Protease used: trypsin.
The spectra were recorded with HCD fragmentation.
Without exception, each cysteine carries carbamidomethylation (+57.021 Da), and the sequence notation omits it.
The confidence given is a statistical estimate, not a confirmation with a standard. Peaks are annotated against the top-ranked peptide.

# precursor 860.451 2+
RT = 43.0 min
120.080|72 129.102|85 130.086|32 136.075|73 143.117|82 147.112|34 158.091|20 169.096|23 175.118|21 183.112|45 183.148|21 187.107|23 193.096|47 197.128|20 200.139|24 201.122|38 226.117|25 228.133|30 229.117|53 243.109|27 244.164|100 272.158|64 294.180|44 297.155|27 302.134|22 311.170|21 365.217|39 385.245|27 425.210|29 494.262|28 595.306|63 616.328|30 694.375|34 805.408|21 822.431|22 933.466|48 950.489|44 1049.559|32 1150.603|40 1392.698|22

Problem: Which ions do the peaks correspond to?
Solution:
147.11,y1 +K
294.18,y2 +F
365.22,y3 +A
494.26,y4 +E
595.31,y5 +T
694.38,y6 +V
822.43,y7 +Q
950.49,y8 +Q
1049.56,y9 +V
1150.60,y10 +T
1392.70,y14
229.12,b2 +LD
129.10,y1-H2O
130.09,y1-NH3
805.41,y7-NH3
933.47,y8-NH3
201.12,a2
200.14,int. VQ-CO
228.13,int. VQ
243.11,int. GGGA
272.16,int. ATV
302.13,int. TEA
120.08,F immonium

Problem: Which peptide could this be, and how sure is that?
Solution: LDVGGGATVQQVTEAFK - 0.99

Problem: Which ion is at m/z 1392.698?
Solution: The peak at m/z 1392.698 is the ion y14, which here means the last 14 residues (GGGATVQQVTEAFK), charge 1+.

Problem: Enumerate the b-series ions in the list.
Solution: b2.

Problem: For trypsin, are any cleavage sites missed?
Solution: Count: 0.